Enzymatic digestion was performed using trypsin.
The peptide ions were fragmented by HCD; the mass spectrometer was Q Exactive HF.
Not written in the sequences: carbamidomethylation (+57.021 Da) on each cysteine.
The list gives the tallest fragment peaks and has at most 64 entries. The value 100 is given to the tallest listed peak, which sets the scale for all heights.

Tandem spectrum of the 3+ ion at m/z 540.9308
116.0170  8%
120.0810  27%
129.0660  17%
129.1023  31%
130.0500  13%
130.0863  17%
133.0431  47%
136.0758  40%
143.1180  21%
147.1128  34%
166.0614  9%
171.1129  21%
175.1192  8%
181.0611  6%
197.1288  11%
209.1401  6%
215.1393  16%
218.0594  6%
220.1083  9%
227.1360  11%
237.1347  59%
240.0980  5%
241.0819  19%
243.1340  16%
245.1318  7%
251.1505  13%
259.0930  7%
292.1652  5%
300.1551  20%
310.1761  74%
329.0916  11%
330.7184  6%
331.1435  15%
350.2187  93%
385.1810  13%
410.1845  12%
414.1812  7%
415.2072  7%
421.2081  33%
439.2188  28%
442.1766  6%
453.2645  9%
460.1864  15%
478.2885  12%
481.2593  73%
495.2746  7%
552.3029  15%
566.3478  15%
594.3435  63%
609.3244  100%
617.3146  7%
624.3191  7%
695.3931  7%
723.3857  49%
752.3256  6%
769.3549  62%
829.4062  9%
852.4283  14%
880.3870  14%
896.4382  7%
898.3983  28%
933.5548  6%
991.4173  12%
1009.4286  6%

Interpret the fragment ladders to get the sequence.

The neutral mass is 1619.771 Da for the 3+ precursor at m/z 540.9308.

Start at 19.018 (water plus a proton) and follow the y series from the C-terminus:
y1 147.1128: +128.0950 = K
y2 310.1761: +163.0633 = Y
y3 439.2188: +129.0427 = E
y4 552.3029: +113.0841 = L/I
y5 609.3244: +57.0215 = G
y6 769.3549: +160.0305 = C(+57.02)
y7 898.3983: +129.0434 = E
Subtracting the last y ion from MH+: 722.38 = a gap (residues unknown)

The b series is read from the N-terminus and starts from a proton (1.007):
b2 237.1347: +236.1274 = possibly H + V (order not shown)
b3 350.2187: +113.0840 = L/I
b4 481.2593: +131.0406 = M
b5 594.3435: +113.0842 = L/I
b6 723.3857: +129.0422 = E
b7 852.4283: +129.0426 = E

Putting the steps together: <236.1274>LMLEECGLEYK. This is not a full sequence. L = Leu or Ile.

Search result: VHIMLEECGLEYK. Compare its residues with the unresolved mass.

236.1274 Da is VH, whose residues add up to 236.127.
Whole peptide: calculated 1619.769 Da, measured 1619.771.

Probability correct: 0.99
Peak annotations: 129.1023: y1-H2O+, 130.0863: y1-NH3+, 133.0431: immonium C(cam), 136.0758: immonium Y, 143.1180: int(GL-CO), 147.1128: y1+, 171.1129: int(GL), 209.1401: a2+, 215.1393: int(LE-CO), 218.0594: int(CG), 237.1347: b2+, 241.0819: int(EE-H2O), 243.1340: int(LE), 245.1318: int(IM), 251.1505: int(HI), 259.0930: int(EE), 292.1652: y2-H2O+, 300.1551: int(GLE), 310.1761: y2+, 331.1435: int(CGL), 350.2187: b3+, 385.1810: y6++, 421.2081: y3-H2O+, 439.2188: y3+, 453.2645: a4+, 460.1864: int(ECGL), 481.2593: b4+, 495.2746: int(HIML), 552.3029: y4+, 566.3478: a5+, 594.3435: b5+, 609.3244: y5+, 695.3931: a6+, 723.3857: b6+, 752.3256: y6-NH3+, 769.3549: y6+, 852.4283: b7+, 880.3870: y7-H2O+, 898.3983: y7+, 1009.4286: y8-H2O+